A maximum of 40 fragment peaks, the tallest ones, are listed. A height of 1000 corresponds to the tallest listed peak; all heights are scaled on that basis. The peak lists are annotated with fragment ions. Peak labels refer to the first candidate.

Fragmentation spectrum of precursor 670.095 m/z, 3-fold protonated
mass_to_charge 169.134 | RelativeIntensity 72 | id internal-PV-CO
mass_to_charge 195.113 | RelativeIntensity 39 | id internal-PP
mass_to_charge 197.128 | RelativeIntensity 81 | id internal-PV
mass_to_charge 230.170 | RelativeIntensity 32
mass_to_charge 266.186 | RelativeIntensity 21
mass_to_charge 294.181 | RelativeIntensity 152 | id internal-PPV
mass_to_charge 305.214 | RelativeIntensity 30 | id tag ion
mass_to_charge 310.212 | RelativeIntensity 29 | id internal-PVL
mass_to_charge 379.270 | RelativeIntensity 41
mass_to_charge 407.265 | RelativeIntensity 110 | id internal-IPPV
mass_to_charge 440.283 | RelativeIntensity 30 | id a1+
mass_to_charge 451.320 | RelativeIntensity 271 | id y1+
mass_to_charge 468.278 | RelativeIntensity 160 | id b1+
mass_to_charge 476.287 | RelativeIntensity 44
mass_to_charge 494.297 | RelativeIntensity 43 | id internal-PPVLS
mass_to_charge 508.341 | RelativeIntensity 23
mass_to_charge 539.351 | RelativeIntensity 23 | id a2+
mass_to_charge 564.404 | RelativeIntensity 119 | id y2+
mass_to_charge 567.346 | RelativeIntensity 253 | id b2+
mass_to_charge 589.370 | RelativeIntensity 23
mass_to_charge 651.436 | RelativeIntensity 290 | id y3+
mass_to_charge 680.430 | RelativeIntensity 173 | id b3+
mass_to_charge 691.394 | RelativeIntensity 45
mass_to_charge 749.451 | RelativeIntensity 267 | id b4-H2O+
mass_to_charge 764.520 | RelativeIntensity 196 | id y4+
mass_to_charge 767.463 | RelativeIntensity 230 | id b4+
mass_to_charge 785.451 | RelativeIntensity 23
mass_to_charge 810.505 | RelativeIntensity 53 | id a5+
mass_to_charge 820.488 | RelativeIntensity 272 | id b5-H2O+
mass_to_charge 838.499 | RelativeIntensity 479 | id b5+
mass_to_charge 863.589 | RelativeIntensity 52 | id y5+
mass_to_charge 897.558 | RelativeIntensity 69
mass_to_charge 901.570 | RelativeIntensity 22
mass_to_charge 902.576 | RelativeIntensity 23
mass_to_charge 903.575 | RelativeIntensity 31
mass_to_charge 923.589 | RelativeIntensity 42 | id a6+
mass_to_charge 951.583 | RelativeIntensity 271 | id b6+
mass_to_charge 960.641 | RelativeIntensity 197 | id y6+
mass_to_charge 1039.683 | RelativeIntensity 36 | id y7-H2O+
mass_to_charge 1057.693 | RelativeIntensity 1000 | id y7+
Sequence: (tmtpro)-YVISAIPPVLSLK(tmtpro) - 0.99
PTMs: a TMTpro tag on the N-terminus and a TMTpro tag on K13
Chemical formula: C84[13C]14H164N16[15N]4O23
Intensity explained: 93%
Bonds covered: 12 of 12
Species: Python bivittatus
Neutral mass: 2007.263 Da
Order not fixed by the main ion series: none

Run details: Species of origin: Python bivittatus. Sample details: material: heart ventricle tissue; mixed: pooled feeding timepoints (TMT multiplex). The protein sample was treated with trypsin for digestion. The instrument was Q Exactive HF-X. These are deconvoluted peaks, so an ion of higher charge, the precursor included, can appear at its 1+ m/z.